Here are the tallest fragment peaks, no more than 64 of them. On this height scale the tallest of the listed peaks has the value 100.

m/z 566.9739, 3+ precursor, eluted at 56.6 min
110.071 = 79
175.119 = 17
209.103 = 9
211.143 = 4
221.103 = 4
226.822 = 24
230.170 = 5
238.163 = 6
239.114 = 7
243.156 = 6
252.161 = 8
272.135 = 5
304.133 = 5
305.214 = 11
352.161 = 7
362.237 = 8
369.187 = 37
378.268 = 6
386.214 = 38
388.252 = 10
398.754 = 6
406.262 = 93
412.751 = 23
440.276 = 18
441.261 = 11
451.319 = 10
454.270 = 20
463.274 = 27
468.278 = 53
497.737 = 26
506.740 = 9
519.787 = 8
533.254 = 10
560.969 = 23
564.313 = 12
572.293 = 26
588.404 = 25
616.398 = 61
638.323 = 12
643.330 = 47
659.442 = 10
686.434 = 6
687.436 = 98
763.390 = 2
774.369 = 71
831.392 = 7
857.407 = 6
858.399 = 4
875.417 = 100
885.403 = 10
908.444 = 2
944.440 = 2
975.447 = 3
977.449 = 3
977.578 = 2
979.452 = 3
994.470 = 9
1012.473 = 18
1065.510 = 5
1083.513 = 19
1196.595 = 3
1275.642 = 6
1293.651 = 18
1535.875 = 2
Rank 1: (tmtpro)-TPIAHTMAWPNR
Certainty: confident, 99%
Mods: a TMTpro tag on the N-terminus; Share of listed intensity explained: 83%; Bond coverage: 10 of 11; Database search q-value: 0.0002
Peak identities: 175.119 = y1 | 386.214 = y3 | 572.293 = y4 | 643.330 = y5 | 774.369 = y6 | 875.417 = y7 | 1012.473 = y8 | 506.740 = y8++ | 1083.513 = y9 | 1196.595 = y10 | 1293.651 = y11 | 406.262 = b1 | 616.398 = b3 | 687.436 = b4 | 412.751 = b5++ | 463.274 = b6++ | 564.313 = b8++ | 272.135 = y2-NH3 | 369.187 = y3-NH3 | 857.407 = y7-H2O | 858.399 = y7-NH3 | 994.470 = y8-H2O | 497.737 = y8-H2O++ | 1065.510 = y9-H2O | 533.254 = y9-H2O++ | 1275.642 = y11-H2O | 638.323 = y11-H2O++ | 454.270 = b6-H2O++ | 519.787 = b7-H2O++ | 378.268 = a1 | 588.404 = a3 | 659.442 = a4 | 560.969 = precursor-H2O+++ | 209.103 = int. AH | 211.143 = int. PI | 221.103 = int. HT-H2O | 239.114 = int. HT | 304.133 = int. TMA | 110.071 = imm H | 305.214 = intact tag

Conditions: Protein cleavage by trypsin. Analysis was carried out on Orbitrap Fusion Lumos.